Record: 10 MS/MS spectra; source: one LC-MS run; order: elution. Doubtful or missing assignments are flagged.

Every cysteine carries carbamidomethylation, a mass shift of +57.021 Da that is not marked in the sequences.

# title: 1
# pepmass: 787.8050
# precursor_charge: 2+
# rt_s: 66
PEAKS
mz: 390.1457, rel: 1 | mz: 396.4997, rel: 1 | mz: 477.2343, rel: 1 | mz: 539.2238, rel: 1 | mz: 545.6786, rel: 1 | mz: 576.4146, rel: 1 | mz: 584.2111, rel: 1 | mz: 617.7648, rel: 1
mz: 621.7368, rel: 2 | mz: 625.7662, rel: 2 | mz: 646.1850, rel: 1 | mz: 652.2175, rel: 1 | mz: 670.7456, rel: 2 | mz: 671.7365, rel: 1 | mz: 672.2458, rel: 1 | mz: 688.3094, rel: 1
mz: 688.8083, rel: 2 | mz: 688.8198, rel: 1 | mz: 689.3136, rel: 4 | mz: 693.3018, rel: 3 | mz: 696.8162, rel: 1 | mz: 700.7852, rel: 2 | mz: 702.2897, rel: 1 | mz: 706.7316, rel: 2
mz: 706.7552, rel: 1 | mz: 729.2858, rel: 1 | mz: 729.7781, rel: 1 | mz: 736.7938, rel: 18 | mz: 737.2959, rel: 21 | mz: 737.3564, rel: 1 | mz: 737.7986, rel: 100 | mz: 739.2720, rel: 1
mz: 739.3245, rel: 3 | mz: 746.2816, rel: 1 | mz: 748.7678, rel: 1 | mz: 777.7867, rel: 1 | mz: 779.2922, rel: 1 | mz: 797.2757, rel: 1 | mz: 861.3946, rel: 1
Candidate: S(ph)HSSSASSAESQDSK
Chance of being right: 15%
Alternative assignments: SHSSS(ph)ASSAESQDSK (10%); SHSSSASS(ph)AESQDSK (10%); SHSSSAS(ph)SAESQDSK (10%)
Positional isomers that this scan does not fully resolve.
Measured neutral mass: 1573.595 Da
Assigned peaks, assuming the first:
y4	477.2343
b6-H3PO4	539.2238
y6	693.3018
prec-NH3++	779.2922

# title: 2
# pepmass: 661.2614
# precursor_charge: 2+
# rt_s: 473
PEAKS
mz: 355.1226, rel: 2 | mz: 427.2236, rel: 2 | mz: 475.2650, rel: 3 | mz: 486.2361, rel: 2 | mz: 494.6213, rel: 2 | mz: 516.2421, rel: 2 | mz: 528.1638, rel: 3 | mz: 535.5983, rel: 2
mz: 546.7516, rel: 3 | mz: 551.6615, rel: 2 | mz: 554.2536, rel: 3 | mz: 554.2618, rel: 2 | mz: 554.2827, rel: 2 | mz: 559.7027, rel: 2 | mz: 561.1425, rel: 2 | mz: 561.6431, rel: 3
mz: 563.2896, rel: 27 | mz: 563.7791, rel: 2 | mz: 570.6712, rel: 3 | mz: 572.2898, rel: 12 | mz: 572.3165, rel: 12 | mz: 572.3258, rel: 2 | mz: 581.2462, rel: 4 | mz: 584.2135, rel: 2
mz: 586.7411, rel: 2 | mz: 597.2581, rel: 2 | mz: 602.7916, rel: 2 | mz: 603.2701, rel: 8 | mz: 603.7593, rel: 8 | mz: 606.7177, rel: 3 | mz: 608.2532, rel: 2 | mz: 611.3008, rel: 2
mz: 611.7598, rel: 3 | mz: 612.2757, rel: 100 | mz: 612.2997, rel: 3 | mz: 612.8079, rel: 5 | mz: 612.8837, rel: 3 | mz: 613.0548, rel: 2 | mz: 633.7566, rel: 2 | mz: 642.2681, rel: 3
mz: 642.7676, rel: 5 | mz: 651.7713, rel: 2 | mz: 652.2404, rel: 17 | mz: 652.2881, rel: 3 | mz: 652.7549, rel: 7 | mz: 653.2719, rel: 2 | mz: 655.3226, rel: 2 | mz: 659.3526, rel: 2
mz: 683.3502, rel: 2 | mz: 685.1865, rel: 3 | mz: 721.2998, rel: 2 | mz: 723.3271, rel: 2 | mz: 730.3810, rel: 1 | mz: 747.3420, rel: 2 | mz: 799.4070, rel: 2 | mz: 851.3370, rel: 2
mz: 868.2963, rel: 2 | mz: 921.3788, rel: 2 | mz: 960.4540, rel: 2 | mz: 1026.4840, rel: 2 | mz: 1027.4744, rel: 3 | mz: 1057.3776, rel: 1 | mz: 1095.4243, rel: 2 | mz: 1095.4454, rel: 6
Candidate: KS(ph)S(ph)EASPTAQR
Chance of being right: 65%
Alternative assignments: KSS(ph)EAS(ph)PTAQR (20%); KS(ph)SEAS(ph)PTAQR (15%)
Positional isomers that this scan does not fully resolve.
Taxon: Homo sapiens; Measured neutral mass: 1320.508 Da
Assigned peaks, assuming the first:
y4	475.2650
y5	572.3165
prec-H3PO4++	612.2757
b6-H3PO4	652.2404
prec-NH3++	652.7549
y6	659.3526
y7	730.3810
b9-H3PO4	921.3788
y10-H3PO4	1095.4454

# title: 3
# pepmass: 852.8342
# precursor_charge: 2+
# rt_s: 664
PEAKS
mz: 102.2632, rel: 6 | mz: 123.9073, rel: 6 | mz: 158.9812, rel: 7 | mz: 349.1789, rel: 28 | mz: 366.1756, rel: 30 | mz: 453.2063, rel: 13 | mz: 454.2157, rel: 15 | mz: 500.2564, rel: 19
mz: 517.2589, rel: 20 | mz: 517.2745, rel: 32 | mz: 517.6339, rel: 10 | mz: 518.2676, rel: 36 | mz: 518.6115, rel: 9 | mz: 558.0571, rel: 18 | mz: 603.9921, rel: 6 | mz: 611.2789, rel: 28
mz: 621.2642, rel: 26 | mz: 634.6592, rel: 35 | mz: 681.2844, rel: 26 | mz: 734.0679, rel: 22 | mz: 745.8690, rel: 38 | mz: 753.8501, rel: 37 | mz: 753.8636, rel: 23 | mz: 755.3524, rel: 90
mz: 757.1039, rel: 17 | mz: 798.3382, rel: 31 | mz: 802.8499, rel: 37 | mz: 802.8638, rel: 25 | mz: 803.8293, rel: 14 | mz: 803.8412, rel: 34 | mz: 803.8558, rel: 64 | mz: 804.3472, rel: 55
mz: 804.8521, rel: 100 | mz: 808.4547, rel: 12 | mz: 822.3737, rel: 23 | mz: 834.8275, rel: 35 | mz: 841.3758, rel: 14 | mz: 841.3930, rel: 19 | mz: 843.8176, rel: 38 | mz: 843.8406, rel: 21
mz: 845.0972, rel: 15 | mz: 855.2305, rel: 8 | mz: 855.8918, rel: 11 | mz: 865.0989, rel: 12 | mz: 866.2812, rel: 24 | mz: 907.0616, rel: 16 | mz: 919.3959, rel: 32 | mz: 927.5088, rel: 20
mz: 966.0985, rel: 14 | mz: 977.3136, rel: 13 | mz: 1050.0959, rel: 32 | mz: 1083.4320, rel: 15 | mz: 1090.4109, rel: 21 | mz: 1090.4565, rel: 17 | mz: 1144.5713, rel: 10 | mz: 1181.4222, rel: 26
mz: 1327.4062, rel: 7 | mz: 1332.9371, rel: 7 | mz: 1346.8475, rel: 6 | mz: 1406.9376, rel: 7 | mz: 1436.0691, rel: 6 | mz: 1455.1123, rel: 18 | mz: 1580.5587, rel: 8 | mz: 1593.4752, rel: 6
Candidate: HEVSASTQS(ph)T(ph)PASSR
Chance of being right: 55%
Alternative assignments: HEVSAST(ph)QST(ph)PASSR (20%); HEVSAST(ph)QS(ph)TPASSR (10%)
Positional isomers that this scan does not fully resolve.
Taxon: Homo sapiens; Measured neutral mass: 1703.654 Da
Assigned peaks, assuming the first:
y3	349.1789
b3	366.1756
b4	453.2063
y5	517.2745
b6	611.2789
y12-H3PO4++	621.2642
prec-H3PO4++	803.8412
prec-H3PO4++ 13C	804.3472
prec-H3PO4++ 13C2	804.8521
b8-H2O	822.3737
prec-H2O++	843.8406
y10-H3PO4	1083.4320
b10-H3PO4	1090.4109
y10	1181.4222

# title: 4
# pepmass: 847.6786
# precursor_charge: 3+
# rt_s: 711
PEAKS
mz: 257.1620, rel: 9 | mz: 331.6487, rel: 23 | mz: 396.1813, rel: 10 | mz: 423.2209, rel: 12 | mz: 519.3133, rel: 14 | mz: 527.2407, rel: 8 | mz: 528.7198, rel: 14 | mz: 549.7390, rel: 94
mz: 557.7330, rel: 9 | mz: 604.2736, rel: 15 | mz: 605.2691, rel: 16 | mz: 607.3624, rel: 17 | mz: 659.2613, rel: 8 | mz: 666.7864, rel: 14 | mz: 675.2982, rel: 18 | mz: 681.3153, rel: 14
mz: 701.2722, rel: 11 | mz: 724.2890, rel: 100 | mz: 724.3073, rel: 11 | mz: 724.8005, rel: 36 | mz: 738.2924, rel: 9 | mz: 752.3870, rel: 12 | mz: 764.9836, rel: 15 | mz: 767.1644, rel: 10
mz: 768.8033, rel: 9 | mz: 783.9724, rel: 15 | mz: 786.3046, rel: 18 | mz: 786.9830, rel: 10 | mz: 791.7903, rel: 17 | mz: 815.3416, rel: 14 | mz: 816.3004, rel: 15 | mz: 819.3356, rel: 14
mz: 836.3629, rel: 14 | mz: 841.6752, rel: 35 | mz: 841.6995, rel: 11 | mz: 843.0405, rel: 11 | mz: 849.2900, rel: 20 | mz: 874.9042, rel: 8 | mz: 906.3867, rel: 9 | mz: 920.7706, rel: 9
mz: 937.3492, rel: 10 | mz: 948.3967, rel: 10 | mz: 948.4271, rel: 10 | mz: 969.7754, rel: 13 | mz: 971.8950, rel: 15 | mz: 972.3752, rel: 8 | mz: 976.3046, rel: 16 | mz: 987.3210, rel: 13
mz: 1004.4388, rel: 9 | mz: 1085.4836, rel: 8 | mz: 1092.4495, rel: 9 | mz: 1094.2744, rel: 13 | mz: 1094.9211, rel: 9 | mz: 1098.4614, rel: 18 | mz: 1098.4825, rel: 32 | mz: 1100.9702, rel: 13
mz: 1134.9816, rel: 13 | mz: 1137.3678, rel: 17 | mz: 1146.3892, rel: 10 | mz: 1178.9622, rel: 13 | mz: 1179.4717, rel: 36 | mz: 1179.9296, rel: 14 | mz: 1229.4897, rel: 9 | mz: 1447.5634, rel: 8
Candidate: SPPASSAASADQHSQSGSSS(ph)DNTER
Chance of being right: 25%
Alternative assignments: SPPASSAASADQHSQSGS(ph)SSDNTER (20%); SPPASSAASADQHSQSGSS(ph)SDNTER (20%); SPPASSAASADQHSQS(ph)GSSSDNTER (15%)
Positional isomers that this scan does not fully resolve.
Measured neutral mass: 2540.014 Da
Assigned peaks, assuming the first:
b6	527.2407
b13++	604.2736
y14-NH3++	791.7903
prec-H2O+++	841.6752
y15-NH3++	849.2900
y18++	972.3752
y21++	1094.9211
b24-H3PO4++	1134.9816
y23++	1178.9622
y23++ 13C	1179.4717

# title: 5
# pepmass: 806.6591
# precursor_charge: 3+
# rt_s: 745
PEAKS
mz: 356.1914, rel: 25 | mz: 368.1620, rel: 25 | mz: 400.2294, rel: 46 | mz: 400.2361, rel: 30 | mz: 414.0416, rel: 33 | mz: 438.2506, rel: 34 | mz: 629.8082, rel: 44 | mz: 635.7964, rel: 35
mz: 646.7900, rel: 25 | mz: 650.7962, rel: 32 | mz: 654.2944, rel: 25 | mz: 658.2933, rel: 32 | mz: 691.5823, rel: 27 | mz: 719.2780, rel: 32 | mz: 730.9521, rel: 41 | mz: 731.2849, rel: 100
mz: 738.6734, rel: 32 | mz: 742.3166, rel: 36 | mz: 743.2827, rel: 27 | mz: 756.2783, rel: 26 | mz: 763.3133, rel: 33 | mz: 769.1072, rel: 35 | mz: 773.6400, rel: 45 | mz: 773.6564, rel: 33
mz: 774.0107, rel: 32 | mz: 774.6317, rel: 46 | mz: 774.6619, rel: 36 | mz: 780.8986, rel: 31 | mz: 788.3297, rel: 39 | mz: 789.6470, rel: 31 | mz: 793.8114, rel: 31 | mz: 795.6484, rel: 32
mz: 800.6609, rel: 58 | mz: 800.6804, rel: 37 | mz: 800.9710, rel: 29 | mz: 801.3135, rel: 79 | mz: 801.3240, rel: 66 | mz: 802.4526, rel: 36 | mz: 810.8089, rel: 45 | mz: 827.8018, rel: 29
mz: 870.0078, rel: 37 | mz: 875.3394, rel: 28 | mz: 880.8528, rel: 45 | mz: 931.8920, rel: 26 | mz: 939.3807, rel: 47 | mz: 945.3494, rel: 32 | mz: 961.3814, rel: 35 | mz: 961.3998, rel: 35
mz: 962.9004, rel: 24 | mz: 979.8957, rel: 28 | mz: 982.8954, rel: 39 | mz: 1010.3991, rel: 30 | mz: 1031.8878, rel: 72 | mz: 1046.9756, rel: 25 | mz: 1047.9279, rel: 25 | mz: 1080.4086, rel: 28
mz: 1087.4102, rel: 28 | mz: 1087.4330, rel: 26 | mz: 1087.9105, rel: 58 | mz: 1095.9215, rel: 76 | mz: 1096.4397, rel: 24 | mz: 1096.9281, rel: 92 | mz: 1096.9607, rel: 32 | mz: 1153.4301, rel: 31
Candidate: VQQSSESSTSS(ph)PSQHEAT(ph)PGAR
Chance of being right: 20%
Alternative assignments: VQQSSESSTSSPS(ph)QHEAT(ph)PGAR (10%); VQQSSESSTS(ph)SPSQHEAT(ph)PGAR (10%); VQQSSES(ph)STSSPSQHEAT(ph)PGAR (5%)
Positional isomers that this scan does not fully resolve.
Measured neutral mass: 2416.955 Da
Assigned peaks, assuming the first:
b3	356.1914
y4	400.2294
y20+++	730.9521
y20+++ 13C	731.2849
y7-H2O	763.3133
y21+++	773.6400
prec-H3PO4+++	774.0107
prec-H2O+++	800.6609
prec-NH3+++	800.9710
b15-NH3++	810.8089
y15-H2O++	827.8018
b16-NH3++	875.3394
y18-H3PO4++	939.3807
y19-H3PO4++	982.8954
y19++	1031.8878
y20-NH3++	1087.4102
y20-NH3++ 13C	1087.9105
y20++	1095.9215

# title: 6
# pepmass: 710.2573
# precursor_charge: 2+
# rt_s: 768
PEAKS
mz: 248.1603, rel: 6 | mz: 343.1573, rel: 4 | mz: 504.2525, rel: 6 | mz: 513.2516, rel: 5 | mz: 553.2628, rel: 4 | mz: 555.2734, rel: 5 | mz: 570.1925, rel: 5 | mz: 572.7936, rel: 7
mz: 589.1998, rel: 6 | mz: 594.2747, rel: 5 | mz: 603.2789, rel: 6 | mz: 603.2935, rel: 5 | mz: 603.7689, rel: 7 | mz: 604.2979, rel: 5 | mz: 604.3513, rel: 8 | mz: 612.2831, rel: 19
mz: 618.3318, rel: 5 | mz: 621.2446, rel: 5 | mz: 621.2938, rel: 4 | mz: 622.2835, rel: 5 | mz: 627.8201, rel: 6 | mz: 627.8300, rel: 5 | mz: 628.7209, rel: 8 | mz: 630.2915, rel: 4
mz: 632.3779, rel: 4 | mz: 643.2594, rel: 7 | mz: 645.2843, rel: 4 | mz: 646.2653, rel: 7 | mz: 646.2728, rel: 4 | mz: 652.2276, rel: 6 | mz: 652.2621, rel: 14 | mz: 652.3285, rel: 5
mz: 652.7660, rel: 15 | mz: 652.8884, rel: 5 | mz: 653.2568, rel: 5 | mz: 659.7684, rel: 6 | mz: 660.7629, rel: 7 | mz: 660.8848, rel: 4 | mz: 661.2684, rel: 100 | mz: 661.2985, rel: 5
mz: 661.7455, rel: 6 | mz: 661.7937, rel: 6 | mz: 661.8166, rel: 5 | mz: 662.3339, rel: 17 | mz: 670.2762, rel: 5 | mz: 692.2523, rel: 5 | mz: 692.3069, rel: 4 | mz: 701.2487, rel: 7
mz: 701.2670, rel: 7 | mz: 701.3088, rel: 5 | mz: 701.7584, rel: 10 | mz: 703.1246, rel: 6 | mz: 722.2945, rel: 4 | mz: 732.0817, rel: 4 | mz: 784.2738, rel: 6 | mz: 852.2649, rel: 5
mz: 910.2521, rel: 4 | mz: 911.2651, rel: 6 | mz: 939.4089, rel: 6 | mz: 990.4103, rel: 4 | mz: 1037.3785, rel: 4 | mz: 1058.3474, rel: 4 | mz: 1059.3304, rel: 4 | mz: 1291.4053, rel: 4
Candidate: KS(ph)STS(ph)GSDFDTK
Chance of being right: 20%
Alternative assignments: KS(ph)STSGS(ph)DFDTK (15%); KSS(ph)TSGS(ph)DFDTK (15%); KSS(ph)TS(ph)GSDFDTK (15%)
Positional isomers that this scan does not fully resolve.
Measured neutral mass: 1418.500 Da
Assigned peaks, assuming the first:
y2	248.1603
prec-H3PO4++	661.2684
prec-H2O++	701.2487
b8	910.2521
y9-H3PO4	939.4089
y9	1037.3785
y11	1291.4053

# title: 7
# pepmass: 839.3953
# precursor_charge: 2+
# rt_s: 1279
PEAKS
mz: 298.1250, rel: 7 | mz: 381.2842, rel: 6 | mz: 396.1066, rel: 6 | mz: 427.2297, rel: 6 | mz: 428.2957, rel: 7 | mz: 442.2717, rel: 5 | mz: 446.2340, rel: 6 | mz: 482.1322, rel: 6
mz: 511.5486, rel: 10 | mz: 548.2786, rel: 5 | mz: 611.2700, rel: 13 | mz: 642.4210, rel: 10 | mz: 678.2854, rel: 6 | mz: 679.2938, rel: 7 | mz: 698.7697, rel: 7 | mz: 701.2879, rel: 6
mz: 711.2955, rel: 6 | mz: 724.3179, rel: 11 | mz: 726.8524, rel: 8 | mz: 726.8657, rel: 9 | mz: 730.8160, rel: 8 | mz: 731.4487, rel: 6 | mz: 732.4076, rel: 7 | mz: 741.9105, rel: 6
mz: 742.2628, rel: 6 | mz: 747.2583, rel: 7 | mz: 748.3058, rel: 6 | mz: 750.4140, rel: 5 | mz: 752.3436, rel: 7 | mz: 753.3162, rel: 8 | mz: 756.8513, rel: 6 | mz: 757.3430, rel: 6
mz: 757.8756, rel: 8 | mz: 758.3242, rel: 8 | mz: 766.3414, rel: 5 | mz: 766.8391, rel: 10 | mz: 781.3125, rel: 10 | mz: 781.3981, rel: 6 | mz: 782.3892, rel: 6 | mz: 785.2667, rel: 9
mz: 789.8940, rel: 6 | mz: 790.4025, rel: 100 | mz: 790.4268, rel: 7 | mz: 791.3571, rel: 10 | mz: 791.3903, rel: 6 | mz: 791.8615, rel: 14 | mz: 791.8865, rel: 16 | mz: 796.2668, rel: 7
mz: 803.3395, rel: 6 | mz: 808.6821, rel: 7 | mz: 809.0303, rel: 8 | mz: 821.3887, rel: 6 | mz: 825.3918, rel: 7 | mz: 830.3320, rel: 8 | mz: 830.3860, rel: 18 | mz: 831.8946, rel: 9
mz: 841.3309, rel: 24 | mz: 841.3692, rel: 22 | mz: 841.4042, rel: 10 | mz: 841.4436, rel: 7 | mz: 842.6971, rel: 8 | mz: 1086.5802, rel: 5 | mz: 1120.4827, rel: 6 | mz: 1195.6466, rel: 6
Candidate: RRT(ph)NSSSS(ph)SPVVLK
Chance of being right: 10%
Alternative assignments: RRTNS(ph)SSS(ph)SPVVLK (10%); RRTNSSS(ph)S(ph)SPVVLK (10%); RRTNSS(ph)SS(ph)SPVVLK (10%)
Positional isomers that this scan does not fully resolve.
Measured neutral mass: 1676.776 Da
Assigned peaks, assuming the first:
b11-H3PO4++	611.2700
y6	642.4210
b5-NH3	678.2854
b12-NH3++	701.2879
y13-H2O++	752.3436
b13-H2O++	757.3430
b13++	766.3414
prec-H3PO4++	790.4025
prec-H2O++	830.3860
y11-H3PO4	1086.5802

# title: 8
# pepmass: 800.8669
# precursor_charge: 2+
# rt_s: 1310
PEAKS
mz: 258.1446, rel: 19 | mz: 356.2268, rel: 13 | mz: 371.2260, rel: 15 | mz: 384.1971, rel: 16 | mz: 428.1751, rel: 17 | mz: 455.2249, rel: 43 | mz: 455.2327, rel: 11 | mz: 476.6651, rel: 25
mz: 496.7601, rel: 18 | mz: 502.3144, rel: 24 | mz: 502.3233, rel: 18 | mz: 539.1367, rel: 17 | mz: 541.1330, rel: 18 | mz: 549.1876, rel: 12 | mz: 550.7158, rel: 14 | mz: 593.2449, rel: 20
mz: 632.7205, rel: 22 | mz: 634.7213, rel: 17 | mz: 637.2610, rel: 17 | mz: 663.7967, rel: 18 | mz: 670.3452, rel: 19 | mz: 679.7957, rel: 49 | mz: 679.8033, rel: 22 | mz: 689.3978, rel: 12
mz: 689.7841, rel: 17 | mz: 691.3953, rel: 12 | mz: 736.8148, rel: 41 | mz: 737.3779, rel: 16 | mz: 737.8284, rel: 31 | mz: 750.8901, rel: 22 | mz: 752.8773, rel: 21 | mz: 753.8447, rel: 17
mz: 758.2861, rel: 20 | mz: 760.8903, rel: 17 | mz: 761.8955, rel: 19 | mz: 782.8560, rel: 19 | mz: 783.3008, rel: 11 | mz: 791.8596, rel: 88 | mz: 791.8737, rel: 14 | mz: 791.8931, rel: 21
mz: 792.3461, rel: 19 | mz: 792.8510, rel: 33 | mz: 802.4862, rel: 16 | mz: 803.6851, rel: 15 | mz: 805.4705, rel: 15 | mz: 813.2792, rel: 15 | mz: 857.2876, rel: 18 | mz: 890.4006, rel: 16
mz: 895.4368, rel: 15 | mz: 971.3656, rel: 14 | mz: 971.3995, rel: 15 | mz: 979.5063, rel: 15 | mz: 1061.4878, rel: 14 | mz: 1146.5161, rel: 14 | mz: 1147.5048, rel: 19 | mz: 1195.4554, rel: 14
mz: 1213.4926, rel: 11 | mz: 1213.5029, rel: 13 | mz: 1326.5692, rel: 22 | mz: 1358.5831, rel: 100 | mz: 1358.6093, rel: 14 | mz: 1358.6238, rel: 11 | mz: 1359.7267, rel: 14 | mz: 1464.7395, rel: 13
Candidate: KNPDS(ph)QYGELIEK
Chance of being right: 60%
Alternative assignments: KNPDSQY(ph)GELIEK (30%)
Positional isomers that this scan does not fully resolve.
Taxon: Homo sapiens; Measured neutral mass: 1599.719 Da
Assigned peaks, assuming the first:
y2-H2O	258.1446
y3-H2O	371.2260
b4	455.2249
y4	502.3233
y11++	679.7957
y12++	736.8148
prec-H2O++	791.8596
prec-NH3++	792.3461
prec-NH3++ 13C	792.8510
y8	979.5063
y9	1146.5161
b10-NH3	1195.4554
y11	1358.5831

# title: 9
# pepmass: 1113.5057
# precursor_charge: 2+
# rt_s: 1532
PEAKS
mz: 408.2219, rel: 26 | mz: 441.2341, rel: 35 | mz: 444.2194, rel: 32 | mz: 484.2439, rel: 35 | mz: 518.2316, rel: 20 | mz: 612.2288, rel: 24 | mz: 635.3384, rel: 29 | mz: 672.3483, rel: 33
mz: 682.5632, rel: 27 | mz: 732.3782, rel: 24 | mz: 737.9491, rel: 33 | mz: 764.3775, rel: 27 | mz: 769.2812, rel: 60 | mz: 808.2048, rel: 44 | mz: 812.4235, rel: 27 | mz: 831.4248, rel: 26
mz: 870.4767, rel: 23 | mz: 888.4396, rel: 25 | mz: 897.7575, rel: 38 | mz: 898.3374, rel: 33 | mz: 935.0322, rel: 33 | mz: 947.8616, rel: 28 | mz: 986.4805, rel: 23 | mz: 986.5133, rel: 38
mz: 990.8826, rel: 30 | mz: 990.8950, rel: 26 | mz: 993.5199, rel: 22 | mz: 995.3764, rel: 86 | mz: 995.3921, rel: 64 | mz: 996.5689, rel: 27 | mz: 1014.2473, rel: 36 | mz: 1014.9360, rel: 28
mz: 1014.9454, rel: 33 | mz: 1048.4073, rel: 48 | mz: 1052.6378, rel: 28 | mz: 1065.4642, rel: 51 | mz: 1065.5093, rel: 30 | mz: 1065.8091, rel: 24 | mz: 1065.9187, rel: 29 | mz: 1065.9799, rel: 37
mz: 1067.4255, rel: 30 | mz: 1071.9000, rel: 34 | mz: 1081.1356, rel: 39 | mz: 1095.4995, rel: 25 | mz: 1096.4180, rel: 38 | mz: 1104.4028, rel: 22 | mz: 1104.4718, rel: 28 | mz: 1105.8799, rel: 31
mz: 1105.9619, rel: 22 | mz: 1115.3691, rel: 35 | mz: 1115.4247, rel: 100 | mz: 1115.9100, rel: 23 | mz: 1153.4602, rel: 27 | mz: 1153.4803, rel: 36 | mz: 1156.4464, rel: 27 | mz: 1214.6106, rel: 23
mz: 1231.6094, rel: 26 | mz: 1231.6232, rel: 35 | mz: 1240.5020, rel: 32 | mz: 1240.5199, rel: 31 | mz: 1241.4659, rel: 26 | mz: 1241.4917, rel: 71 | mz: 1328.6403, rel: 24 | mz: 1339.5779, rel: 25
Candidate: LASTAVESAGVSSAPEGTS(ph)PGDR
Chance of being right: 85%
Taxon: Homo sapiens; Measured neutral mass: 2224.997 Da
Assigned peaks:
y4	444.2194
y12-NH3++	612.2288
b7	672.3483
y7	769.2812
b9-H2O	812.4235
y8	898.3374
b11	986.5133
y9	995.3764
y10-H2O	1048.4073
y11	1153.4602
b14	1231.6232
y12	1240.5020
y13	1339.5779

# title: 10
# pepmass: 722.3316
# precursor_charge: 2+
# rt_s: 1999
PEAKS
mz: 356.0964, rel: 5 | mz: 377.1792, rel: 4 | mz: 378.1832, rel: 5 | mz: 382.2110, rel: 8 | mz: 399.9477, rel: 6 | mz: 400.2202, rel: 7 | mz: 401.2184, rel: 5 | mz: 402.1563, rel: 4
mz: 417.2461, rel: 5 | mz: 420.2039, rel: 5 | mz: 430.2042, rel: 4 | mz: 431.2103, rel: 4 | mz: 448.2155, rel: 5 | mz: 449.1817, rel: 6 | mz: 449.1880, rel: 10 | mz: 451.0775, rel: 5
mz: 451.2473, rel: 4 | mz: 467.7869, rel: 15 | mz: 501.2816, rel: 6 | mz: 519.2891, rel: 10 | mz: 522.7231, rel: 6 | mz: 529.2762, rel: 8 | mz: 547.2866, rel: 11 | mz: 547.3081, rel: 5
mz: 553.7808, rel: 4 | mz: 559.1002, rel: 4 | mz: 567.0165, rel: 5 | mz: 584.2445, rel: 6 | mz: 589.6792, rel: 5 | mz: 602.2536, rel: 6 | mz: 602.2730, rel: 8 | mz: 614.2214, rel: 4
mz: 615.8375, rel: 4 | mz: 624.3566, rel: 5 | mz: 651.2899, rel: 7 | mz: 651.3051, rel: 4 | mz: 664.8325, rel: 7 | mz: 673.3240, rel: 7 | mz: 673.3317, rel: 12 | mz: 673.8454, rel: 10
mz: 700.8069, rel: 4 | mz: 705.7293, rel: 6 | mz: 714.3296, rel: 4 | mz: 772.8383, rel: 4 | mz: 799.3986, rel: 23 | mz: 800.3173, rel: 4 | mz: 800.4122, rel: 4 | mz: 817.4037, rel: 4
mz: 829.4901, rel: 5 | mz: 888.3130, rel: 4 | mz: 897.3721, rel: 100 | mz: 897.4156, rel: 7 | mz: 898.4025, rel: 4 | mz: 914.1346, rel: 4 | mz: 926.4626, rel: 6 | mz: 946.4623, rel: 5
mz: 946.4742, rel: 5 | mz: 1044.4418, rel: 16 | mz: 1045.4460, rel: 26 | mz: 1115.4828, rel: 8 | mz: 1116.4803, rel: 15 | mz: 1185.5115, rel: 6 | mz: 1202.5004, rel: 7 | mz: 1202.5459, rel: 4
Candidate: AAVSAFPTDS(ph)LER
Chance of being right: 95%
Taxon: Homo sapiens; Measured neutral mass: 1442.649 Da
Assigned peaks:
b5-H2O	382.2110
b5	400.2202
y3	417.2461
y7++	449.1880
a6	519.2891
y8++	522.7231
b6-H2O	529.2762
b6	547.2866
y4	584.2445
y11++	651.2899
y7-H3PO4	799.3986
y6	800.3173
y7	897.3721
y8-H3PO4	946.4623
y8	1044.4418
y9	1115.4828
y10	1202.5004

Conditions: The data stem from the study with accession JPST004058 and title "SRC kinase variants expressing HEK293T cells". The sample was taken from Homo sapiens. Sample details: strain: HEK293T; material: cell lysate; extract: TiO2 phosphopeptide enrichment. Digestion of the proteins employed trypsin.